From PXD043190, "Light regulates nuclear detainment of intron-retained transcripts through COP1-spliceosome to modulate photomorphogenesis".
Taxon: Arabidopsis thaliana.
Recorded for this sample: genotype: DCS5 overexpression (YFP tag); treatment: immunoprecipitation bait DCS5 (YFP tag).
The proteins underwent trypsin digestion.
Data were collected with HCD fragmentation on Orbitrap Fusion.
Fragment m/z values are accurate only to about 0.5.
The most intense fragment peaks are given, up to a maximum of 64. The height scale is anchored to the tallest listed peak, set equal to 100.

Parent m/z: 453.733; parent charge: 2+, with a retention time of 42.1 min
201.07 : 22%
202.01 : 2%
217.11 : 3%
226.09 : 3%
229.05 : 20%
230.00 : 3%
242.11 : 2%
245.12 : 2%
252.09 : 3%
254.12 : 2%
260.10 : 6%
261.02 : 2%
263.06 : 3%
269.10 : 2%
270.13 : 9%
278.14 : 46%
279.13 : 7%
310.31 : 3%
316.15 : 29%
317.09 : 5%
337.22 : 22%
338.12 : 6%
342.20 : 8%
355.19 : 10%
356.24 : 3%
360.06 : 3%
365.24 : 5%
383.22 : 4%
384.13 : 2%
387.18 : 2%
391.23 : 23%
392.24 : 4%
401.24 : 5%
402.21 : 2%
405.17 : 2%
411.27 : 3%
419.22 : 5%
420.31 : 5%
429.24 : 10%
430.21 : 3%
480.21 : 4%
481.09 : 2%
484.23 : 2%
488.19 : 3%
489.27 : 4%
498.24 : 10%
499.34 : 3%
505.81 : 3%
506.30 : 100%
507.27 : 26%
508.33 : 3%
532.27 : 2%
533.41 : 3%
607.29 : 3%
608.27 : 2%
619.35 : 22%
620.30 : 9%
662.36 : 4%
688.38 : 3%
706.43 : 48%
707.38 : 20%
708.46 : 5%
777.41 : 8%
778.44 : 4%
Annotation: 278.14: y2 +MK, 391.23: y3 +L, 506.30: y4 +D, 619.35: y5 +I, 706.43: y6 +S, 777.41: y7 +A, 201.07: b2 +EA, 401.24: b4 +SI, 489.27: y4-NH3, 688.38: y6-H2O, 270.13: b3-H2O, 383.22: b4-H2O, 498.24: b5-H2O, 392.24: y3 M+1, 499.34: b5-H2O M+1, 507.27: y4 M+1, 620.30: y5 M+1, 707.38: y6 M+1, 778.44: y7 M+1
Peptide call: EASIDLMK
Conf.: 0.99
Lower-ranked matches: n/a
Modified residues: none; Share of listed intensity explained: 62%; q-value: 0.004; Cleavage: one end was not made by the enzyme; Order not shown by the fragments: M7-K8